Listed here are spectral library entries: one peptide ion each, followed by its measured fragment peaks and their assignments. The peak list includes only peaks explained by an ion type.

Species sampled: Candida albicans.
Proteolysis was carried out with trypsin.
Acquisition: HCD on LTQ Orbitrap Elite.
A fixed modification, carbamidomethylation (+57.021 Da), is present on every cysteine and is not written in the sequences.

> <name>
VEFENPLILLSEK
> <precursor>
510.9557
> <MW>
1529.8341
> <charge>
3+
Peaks
Mz 102.056 Int 287 (imm(E)), Mz 120.082 Int 907 (imm(F)), Mz 129.103 Int 367 (y1-H2O), Mz 130.087 Int 274 (y1-NH3)
Mz 147.114 Int 550 (y1), Mz 183.150 Int 271 (internal PL-CO), Mz 199.182 Int 450 (internal LI-CO), Mz 201.125 Int 598 (a2)
Mz 211.145 Int 191 (internal PL), Mz 217.083 Int 121 (internal SE), Mz 226.084 Int 117 (internal EN-H2O), Mz 227.177 Int 545 (internal LI)
Mz 229.120 Int 585 (b2), Mz 244.094 Int 153 (internal EN), Mz 249.125 Int 323 (internal EF-CO), Mz 258.146 Int 267 (y2-H2O)
Mz 259.109 Int 105 (internal EF-H2O), Mz 276.159 Int 240 (y2), Mz 277.120 Int 357 (internal EF), Mz 324.230 Int 106 (internal PLI)
Mz 340.261 Int 119 (internal LIL), Mz 363.190 Int 965 (y3), Mz 376.189 Int 179 (b3), Mz 391.164 Int 493 (internal FEN)
Mz 458.263 Int 98 (y4-H2O), Mz 476.275 Int 651 (y4), Mz 505.233 Int 190 (b4), Mz 520.206 Int 100 (internal EFEN)
Mz 589.359 Int 706 (y5), Mz 602.250 Int 144 (b5-NH3), Mz 619.276 Int 611 (b5), Mz 702.444 Int 999 (y6)
Mz 716.328 Int 157 (b6), Mz 815.529 Int 95 (y7), Mz 912.582 Int 114 (y8)
ID confidence: near certain

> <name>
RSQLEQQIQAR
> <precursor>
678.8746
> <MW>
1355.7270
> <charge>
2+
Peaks
Mz 101.072 Int 254 (imm(Q)), Mz 112.088 Int 135 (imm(R-NH3)), Mz 157.109 Int 136 (y1-H2O), Mz 158.093 Int 176 (y1-NH3)
Mz 175.120 Int 527 (y1), Mz 371.194 Int 89 (internal QLE), Mz 614.328 Int 201 (b5), Mz 669.872 Int 172 (parent-H2O^2+)
Mz 670.362 Int 999 (parent-NH3^2+), Mz 742.387 Int 110 (b6), Mz 743.425 Int 119 (y6), Mz 870.446 Int 160 (b7)
Mz 955.537 Int 100 (a8), Mz 983.531 Int 133 (b8), Mz 985.548 Int 94 (y8), Mz 1200.642 Int 146 (y10)
ID confidence: near certain

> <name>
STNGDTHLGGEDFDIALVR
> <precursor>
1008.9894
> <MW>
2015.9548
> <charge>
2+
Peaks
Mz 110.072 Int 252 (imm(H)), Mz 175.120 Int 319 (y1), Mz 223.156 Int 68 (internal HL-CO), Mz 239.115 Int 141 (internal TH)
Mz 251.151 Int 94 (internal HL), Mz 274.188 Int 70 (y2), Mz 352.200 Int 61 (internal THL), Mz 387.274 Int 66 (y3)
Mz 458.311 Int 131 (y4), Mz 475.181 Int 43 (b5), Mz 571.396 Int 441 (y5), Mz 576.230 Int 51 (b6)
Mz 685.294 Int 198 (a7), Mz 695.278 Int 138 (b7-H2O), Mz 713.288 Int 341 (b7), Mz 721.377 Int 183 (y13^2+)
Mz 771.905 Int 137 (y14^2+), Mz 798.378 Int 156 (a8), Mz 808.361 Int 60 (b8-H2O), Mz 826.373 Int 252 (b8)
Mz 833.493 Int 214 (y7), Mz 883.396 Int 74 (b9), Mz 914.952 Int 73 (y17^2+), Mz 948.522 Int 108 (y8)
Mz 999.986 Int 134 (parent-H2O^2+), Mz 1000.484 Int 212 (parent-NH3^2+), Mz 1077.563 Int 47 (y9), Mz 1134.585 Int 161 (y10)
Mz 1184.490 Int 61 (b12), Mz 1191.607 Int 999 (y11), Mz 1304.692 Int 486 (y12), Mz 1441.752 Int 142 (y13)
Mz 1446.579 Int 83 (b14)
ID confidence: near certain